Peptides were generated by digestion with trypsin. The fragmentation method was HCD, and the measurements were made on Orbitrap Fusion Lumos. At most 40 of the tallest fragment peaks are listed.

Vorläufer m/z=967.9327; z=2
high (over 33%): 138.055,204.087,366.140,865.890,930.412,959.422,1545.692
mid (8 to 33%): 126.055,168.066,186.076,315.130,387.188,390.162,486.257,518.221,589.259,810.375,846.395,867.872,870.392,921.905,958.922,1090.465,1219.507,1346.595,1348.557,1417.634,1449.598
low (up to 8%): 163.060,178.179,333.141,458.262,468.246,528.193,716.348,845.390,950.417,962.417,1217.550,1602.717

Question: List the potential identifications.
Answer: VTEGVTEEEDKEAQGQEG
Certainty: high, 99%

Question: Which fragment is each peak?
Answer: 315.130 y3-18; 333.141 y3; 387.188 b4; 390.162 y4; 458.262 a5; 468.246 b5-18; 486.257 b5; 518.221 y5; 589.259 y6; 716.348 b7; 845.390 b8; 846.395 y8; 865.890 b16^2; 867.872 y16^2; 921.905 b17-17^2; 930.412 b17^2; 958.922 precursor-18^2; 959.422 precursor-17^2; 1090.465 y10; 1217.550 b11; 1219.507 y11; 1346.595 b12; 1348.557 y12; 1417.634 b13; 1449.598 y13; 1545.692 b14; 1602.717 b15